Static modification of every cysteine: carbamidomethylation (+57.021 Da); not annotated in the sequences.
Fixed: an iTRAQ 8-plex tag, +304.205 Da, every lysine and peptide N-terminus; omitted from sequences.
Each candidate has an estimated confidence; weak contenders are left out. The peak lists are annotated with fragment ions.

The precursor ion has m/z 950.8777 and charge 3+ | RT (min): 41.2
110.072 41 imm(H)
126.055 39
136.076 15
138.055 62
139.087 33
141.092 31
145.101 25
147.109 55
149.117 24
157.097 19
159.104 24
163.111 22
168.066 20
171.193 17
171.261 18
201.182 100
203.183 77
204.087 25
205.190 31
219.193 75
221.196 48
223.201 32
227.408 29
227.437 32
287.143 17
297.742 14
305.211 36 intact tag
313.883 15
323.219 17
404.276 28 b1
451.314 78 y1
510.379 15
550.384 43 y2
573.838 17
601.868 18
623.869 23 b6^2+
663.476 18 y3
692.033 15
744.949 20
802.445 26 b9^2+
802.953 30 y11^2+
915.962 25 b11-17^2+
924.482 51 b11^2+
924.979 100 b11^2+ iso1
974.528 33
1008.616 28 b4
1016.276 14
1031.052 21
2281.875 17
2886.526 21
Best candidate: VGKDHTLEDEDVIQIVK
Match probability: 99%
Chemical formula: C105[13C]21H212N31[15N]3O39
Mass error: -5.4 ppm
Intensity explained: 32%
Bonds covered: 8 of 16
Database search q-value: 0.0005
Measured neutral mass: 2849.611 Da
Stretches of unproven order: G2-D4, H5-T6, L7-D9, E10-D11, V12-Q14

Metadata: Sampled organism(s): Capra hircus. Recorded for this sample: strain: Anhui white goat; material: ovary; itraq mix: prepubertal and pubertal ovaries. enzyme=trypsin. Acquisition instrument: Q Exactive HF.